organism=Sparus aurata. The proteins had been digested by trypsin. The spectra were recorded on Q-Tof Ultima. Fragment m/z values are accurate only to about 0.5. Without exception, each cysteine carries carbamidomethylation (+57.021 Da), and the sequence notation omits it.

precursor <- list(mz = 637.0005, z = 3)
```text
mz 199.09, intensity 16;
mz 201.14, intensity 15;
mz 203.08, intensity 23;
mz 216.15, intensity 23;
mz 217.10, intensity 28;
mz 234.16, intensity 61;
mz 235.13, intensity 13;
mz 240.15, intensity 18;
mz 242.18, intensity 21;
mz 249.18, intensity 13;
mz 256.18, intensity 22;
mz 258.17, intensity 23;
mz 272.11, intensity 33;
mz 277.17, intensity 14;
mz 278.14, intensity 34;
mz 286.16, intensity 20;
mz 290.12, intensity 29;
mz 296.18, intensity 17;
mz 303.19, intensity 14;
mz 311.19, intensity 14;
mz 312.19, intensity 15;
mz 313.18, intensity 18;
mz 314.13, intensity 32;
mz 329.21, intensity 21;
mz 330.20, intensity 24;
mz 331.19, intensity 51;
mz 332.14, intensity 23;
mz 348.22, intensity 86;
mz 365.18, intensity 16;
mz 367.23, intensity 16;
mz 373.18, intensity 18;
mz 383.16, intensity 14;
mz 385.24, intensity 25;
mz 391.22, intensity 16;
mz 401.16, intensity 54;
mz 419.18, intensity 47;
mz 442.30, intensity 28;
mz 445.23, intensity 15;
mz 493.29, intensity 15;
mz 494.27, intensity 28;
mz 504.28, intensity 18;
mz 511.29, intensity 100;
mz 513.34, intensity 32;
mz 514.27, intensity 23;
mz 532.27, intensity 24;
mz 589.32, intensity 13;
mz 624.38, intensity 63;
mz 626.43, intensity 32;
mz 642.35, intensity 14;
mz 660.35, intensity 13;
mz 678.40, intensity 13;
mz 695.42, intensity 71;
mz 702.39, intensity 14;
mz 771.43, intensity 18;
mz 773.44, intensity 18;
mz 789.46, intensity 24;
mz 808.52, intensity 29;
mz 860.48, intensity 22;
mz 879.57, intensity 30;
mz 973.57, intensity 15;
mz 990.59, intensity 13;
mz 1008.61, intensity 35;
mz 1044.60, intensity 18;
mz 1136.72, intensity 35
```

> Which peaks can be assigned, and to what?
- 216.15: y2-H2O
- 234.16: y2
- 242.18: b3
- 256.18: y4^2
- 311.19: b4-H2O
- 329.21: b4
- 330.20: y3-H2O
- 348.22: y3
- 442.30: b9-H2O^2
- 493.29: y4-H2O
- 494.27: y4-NH3
- 511.29: y4
- 624.38: y5
- 642.35: b7-H2O
- 660.35: b7
- 678.40: y6-NH3
- 695.42: y6
- 773.44: b8
- 808.52: y7
- 879.57: y8
- 990.59: y9-H2O
- 1008.61: y9
- 1136.72: y10

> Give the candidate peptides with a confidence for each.
AGLSDSEIKEALALYNSK
P(correct): 0.99

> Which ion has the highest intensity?
m/z 511.29 = y4; the last 4 residues (YNSK), charge 1+.